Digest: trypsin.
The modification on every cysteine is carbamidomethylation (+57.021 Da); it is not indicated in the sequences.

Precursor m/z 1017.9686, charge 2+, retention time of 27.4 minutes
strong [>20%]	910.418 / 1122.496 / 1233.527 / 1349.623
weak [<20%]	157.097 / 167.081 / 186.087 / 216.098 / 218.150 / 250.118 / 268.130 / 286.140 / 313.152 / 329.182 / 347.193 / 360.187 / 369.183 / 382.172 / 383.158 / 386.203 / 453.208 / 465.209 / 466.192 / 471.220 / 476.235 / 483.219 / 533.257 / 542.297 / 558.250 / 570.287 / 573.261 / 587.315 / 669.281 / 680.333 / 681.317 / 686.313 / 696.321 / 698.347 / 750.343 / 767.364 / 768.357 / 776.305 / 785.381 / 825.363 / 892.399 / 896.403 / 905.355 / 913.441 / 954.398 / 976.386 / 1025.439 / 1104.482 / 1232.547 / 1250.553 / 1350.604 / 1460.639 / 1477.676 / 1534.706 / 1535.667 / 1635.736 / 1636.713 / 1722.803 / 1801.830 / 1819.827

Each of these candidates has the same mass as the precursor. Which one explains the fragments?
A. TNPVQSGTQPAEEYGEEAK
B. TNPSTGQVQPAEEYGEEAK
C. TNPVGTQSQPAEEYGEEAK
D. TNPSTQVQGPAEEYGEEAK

The answer is TNPSTGQVQPAEEYGEEAK, option B. Matched b and y ions by option: 17 for A, 23 for B, 19 for C and 17 for D.

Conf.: 99%
Peak annotations: 1122.496 y10; 1233.527 y11-17; 910.418 y17^2; 1349.623 y12; 1250.553 y11; 1534.706 y14; 533.257 y5; 216.098 b2; 570.287 PSTGQV internal; 696.321 y6; 471.220 PSTGQ internal; 1635.736 y15; 1232.547 y11-18; 1801.830 y17-18; 268.130 PST-18 internal; 825.363 y7; 785.381 b8; 954.398 y8; 1104.482 y10-18; 1819.827 y17; 218.150 y2; 913.441 b9; 1025.439 y9; 686.313 b7; 1477.676 y13; 1722.803 y16; 768.357 b8-17; 347.193 y3; 1460.639 y13-17; 483.219 b5-18; 896.403 b9-17; 767.364 b8-18; 382.172 b4-18; 386.203 TGQV internal; 329.182 y3-18; 476.235 y4; 669.281 b7-17; 286.140 PST internal; 313.152 b3; 558.250 b6; 186.087 GQ internal; 383.158 b4-17